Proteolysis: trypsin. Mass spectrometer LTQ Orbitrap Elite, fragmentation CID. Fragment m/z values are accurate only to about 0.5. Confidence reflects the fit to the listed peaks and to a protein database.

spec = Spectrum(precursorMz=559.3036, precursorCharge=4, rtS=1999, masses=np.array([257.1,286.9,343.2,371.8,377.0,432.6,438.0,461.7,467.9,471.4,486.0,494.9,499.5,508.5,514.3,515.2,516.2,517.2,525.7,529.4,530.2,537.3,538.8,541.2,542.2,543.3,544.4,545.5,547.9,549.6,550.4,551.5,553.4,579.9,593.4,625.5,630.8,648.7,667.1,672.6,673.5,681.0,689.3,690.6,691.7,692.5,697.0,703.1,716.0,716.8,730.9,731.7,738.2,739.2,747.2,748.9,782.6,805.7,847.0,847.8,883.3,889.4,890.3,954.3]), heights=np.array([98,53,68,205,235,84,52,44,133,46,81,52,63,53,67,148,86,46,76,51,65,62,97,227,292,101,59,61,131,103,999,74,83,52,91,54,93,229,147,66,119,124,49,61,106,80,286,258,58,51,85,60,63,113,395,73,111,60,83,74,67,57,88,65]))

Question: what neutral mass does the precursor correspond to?
Evaluating 4 × (m/z − 1.00728) gives 2233.185 Da.

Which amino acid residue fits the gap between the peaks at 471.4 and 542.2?
The step is 70.8; alanine (A) has residue mass 71.0 and matches it.

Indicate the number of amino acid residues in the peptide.
Residues: 21.

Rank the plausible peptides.
KAQEPANLSHSTIDAEAKPVK
Reliability: confident, 99%

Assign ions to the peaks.
y3	343.2
y7²⁺	371.8
y4	471.4
y9²⁺	486.0
b10²⁺	538.8
y5	542.2
y5 M+1	543.3
y11²⁺	579.9
b6	625.5
y12²⁺	648.7
b13²⁺	689.3
b14²⁺	747.2
b15²⁺	782.6
y15²⁺	805.7
b16²⁺	847.0
y17²⁺	889.4
y18²⁺	954.3

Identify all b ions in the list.
b6, b10, b13, b14, b15 and b16.

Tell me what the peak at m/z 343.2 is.
The identity of the m/z 343.2 peak is y3: the last 3 residues (PVK), charge 1+.

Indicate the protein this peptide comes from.
Sec-independent protein translocase protein TatA (tatA, A0A1E7YMD3), residues 50 to 70.